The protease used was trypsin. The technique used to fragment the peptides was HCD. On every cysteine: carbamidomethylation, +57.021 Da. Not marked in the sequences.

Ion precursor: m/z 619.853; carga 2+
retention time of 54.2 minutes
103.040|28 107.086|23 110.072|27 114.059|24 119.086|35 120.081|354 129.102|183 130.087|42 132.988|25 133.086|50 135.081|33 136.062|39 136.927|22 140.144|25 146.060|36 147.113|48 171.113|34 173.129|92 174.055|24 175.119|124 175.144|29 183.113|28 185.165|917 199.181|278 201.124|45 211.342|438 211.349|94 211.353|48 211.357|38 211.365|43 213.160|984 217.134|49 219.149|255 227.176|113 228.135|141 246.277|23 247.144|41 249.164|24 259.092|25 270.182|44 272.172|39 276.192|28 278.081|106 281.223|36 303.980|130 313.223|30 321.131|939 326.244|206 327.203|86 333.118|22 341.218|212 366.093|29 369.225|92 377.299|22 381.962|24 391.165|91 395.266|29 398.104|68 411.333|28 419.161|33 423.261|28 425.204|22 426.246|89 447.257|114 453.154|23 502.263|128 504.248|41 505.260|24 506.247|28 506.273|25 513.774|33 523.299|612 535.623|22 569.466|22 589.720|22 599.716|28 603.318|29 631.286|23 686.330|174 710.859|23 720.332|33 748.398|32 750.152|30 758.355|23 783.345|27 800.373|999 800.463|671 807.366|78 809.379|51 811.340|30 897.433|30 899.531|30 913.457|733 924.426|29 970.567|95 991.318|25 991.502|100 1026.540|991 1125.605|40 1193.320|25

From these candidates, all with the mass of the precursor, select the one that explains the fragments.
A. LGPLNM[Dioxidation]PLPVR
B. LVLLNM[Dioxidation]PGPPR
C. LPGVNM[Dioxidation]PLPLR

Answer B: LVLLNM[Dioxidation]PGPPR.

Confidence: 90%
Peak labels:
175.12 y1+
185.17 a2+
199.18 int LL-CO
213.16 b2+
227.18 int LL
228.14 int LN
272.17 y2+
278.08 int NM[Dioxidation]
326.24 b3+
341.22 int LLN
369.23 y3+
391.17 int LNM[Dioxidation]
426.25 y4+
504.25 int LLNM[Dioxidation]
505.26 y9-NH3++
506.27 y5-NH3+
513.77 y9++
523.30 y5+
686.33 y6+
783.35 y7-NH3+
800.37 y7+
913.46 y8+
1026.54 y9+
1125.61 y10+